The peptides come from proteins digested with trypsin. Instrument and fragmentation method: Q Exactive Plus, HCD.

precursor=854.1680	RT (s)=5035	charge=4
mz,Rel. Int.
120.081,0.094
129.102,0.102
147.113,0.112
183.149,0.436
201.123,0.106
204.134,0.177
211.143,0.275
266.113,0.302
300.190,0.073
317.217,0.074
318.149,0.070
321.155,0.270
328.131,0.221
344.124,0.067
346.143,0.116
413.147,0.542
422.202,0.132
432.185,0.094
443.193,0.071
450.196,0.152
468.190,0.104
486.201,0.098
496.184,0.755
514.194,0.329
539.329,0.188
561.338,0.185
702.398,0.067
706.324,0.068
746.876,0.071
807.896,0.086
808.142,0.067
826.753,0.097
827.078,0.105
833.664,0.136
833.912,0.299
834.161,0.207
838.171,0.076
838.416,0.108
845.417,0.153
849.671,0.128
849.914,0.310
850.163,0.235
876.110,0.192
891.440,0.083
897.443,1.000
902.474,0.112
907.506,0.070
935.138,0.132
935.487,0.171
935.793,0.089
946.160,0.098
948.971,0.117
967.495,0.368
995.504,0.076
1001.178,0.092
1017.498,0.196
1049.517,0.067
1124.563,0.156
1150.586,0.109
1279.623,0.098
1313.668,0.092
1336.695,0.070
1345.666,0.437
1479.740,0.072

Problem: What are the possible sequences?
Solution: [Gln->pyro-Glu]-QGPM[Oxidation]TPLPDMVTIHTPKEEEEFAM[Oxidation]KPFIGK
Match probability: 99%

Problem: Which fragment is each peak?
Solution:
147.113,y1
204.134,y2
317.217,y3
561.338,y5
907.506,y8
849.914,y14^2
948.971,y16^2
1017.498,y17^2
1124.563,y19^2
826.753,y21^3
1345.666,y23^2
897.443,y23^3
935.138,y24^3
967.495,y25^3
1001.178,y26^3
266.113,b3
413.147,b4
514.194,b5
129.102,y1-H2O
300.190,y3-NH3
1313.668,y23-CH4SO^2
450.196,b5-CH4SO
496.184,b5-H2O
706.324,b7-H2O
486.201,a5
838.171,p-CH4SO^4
849.671,p-H2O^4
183.149,internal-PL-CO
201.123,internal-VT
211.143,internal-PL
328.131,internal-PM[Oxidation]T-H2O
344.124,internal-PDM
346.143,internal-PM[Oxidation]T
443.193,internal-PM[Oxidation]TP
120.081,F immonium
838.416,p-CH4SO^4+i

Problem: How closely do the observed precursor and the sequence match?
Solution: Calculation gives m/z 854.1671, hence an error of +1.0 ppm.

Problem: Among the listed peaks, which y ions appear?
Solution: y1, y2, y3, y5, y8, y14, y16, y17, y19, y21, y23, y24, y25 and y26.

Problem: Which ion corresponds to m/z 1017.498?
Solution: m/z 1017.498 is assigned as y17^2, that is, the last 17 residues (HTPKEEEEFAMKPFIGK), charge 2+.